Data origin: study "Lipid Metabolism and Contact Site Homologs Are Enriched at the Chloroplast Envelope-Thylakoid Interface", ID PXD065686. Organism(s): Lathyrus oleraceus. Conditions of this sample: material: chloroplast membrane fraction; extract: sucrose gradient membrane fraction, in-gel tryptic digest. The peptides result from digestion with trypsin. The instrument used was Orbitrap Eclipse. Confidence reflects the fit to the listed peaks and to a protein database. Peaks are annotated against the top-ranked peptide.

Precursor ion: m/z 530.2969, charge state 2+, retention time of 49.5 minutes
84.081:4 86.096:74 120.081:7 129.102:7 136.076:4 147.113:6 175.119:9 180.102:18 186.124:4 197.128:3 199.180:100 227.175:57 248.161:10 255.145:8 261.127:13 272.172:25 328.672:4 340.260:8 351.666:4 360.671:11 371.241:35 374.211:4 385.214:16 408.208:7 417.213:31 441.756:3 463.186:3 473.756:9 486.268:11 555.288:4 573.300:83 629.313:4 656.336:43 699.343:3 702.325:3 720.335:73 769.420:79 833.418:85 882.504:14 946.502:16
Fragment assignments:
175.12 y(1) +R
272.17 y(2) +P
371.24 y(3) +V
486.27 y(4) +D
573.30 y(5) +S
720.34 y(6) +M(+15.99)
360.67 y(6)^2+
833.42 y(7) +L
417.21 y(7)^2+
946.50 y(8) +L
473.76 y(8)^2+
227.18 b(2) +IL
340.26 b(3) +L
255.15 y(2)-NH3
555.29 y(5)-H2O
656.34 y(6)-CH4SO
702.33 y(6)-H2O
328.67 y(6)-CH4SO^2+
351.67 y(6)-H2O^2+
769.42 y(7)-CH4SO
385.21 y(7)-CH4SO^2+
408.21 y(7)-H2O^2+
882.50 y(8)-CH4SO
441.76 y(8)-CH4SO^2+
199.18 a(2)
197.13 internal-VP
261.13 internal-LM(+15.99)
374.21 internal-LLM(+15.99)
463.19 internal-LM(+15.99)SD
86.10 imm(L/I)
Candidate: ILLM(+15.99)SDVPR
How sure: 99%
Modifications: oxidation on M4
Matched intensity: 93%
Backbone bonds with an ion: 8 of 8
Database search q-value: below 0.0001
Protein match: RCK N-terminal domain-containing protein (KIW84_063574, A0A9D4W978)